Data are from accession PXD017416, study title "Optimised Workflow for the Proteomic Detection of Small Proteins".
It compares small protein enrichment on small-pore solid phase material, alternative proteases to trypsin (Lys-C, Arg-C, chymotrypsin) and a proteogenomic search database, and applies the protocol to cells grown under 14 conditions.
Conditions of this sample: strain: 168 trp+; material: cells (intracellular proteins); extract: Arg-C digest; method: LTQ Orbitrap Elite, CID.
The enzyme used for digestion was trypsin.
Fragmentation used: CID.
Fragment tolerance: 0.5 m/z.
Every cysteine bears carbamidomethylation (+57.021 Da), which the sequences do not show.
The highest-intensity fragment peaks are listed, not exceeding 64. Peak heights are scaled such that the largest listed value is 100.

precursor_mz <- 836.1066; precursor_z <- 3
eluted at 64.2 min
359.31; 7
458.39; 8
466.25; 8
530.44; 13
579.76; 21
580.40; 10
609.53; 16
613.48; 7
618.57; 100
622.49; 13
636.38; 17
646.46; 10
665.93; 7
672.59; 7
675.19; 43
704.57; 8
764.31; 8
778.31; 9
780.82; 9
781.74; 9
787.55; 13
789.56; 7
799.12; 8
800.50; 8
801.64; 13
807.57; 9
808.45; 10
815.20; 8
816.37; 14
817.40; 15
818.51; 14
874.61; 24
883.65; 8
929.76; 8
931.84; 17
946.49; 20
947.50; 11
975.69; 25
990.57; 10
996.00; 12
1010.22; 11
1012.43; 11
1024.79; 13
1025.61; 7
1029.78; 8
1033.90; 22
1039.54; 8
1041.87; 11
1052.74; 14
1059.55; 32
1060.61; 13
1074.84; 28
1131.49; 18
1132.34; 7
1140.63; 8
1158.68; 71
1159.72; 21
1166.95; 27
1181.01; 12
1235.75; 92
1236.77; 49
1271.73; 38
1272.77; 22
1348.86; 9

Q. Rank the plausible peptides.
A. {"EQLLEEGFIVLPYTSDDVVLAR": "confident, 99%"}

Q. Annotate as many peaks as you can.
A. y11²⁺ at 618.57; y11 at 1235.75; b10 at 1158.68; y11 M+1 at 1236.77; y12²⁺ at 675.19; b11 at 1271.73; b9 at 1059.55; b19²⁺ at 1074.84; b21²⁺ at 1166.95; y9 or b17²⁺ at 975.69; y8 at 874.61; b11 M+1 at 1272.77; b10 M+1 at 1159.72; b8 at 946.49; b20²⁺ at 1131.49; b11²⁺ at 636.38; y11-H2O²⁺ at 609.53; b14²⁺ at 817.40; b9 M+1 at 1060.61; y7 at 787.55; y18²⁺ at 1012.43; y12 at 1348.86; b4-H2O at 466.25; b10-H2O at 1140.63; y4 at 458.39; b5 at 613.48; y6 at 672.59; y12-H2O²⁺ at 665.93; y3 at 359.31